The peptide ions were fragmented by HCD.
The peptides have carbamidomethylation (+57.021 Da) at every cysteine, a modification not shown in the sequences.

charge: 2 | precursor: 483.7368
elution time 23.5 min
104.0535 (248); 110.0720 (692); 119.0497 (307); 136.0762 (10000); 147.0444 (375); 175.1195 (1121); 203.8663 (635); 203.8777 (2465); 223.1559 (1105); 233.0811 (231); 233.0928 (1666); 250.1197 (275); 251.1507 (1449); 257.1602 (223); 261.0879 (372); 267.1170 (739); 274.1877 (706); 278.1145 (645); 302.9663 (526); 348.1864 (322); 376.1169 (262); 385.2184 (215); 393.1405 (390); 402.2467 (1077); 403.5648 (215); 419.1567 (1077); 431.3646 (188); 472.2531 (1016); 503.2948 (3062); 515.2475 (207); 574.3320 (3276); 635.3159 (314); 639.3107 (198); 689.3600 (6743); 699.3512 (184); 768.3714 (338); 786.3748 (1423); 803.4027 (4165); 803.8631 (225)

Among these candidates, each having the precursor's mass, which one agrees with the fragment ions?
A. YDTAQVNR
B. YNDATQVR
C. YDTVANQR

Candidate B.

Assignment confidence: confident
Fragment matches:
m/z 175.1195: y1
m/z 274.1877: y2
m/z 402.2467: y3
m/z 503.2948: y4
m/z 574.3320: y5
m/z 689.3600: y6
m/z 803.4027: y7
m/z 278.1145: b2
m/z 393.1405: b3
m/z 257.1602: y2-NH3
m/z 385.2184: y3-NH3
m/z 786.3748: y7-NH3
m/z 261.0879: b2-NH3
m/z 376.1169: b3-NH3
m/z 250.1197: a2
m/z 136.0762: Y immonium